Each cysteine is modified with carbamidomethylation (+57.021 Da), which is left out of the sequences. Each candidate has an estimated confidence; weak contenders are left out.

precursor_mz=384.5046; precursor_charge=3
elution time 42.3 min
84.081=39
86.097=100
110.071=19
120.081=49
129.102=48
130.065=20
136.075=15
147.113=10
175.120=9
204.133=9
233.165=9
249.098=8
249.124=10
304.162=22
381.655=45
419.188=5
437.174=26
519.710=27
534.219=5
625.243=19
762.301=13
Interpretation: LFEHCCTGK, confident
Modified residues: only the fixed ones
Monoisotopic mass: 1150.4900 Da
Mass error: +1.8 ppm
Intensity explained: 81%
Bond coverage: 5 of 8
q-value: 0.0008
From protein: Type VI secretion system effector, Hcp1 family (PP_3089, Q88IB0)
Location: 79-87
Neutral mass: 1150.492 Da
Residues whose order the peaks leave open: F2-E3, C5-T7
Peak identities: imm K-NH3 (84.08), imm L/I (86.10), imm H (110.07), imm F (120.08), y1-H2O (129.10), y1 (147.11), y2 (204.13), a2 (233.17), y6++ (381.66), y7-H2O++ (437.17), y8++ (519.71), y5 (625.24), y6 (762.30)

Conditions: The sample derives from Pseudomonas putida KT2440. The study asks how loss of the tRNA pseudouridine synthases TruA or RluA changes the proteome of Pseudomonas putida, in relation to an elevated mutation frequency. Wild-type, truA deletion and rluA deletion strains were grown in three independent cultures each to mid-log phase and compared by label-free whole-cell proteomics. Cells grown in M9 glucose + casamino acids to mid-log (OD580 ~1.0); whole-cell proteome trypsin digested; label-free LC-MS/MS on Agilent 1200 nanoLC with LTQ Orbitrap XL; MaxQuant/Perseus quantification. Recorded for this sample: strain: PaW85 (KT2440 isogenic); material: whole cells; genotype: rluA deletion; medium: M9 glucose + casamino acids; time: mid-log phase. Protein cleavage by trypsin. Recorded on LTQ Orbitrap XL.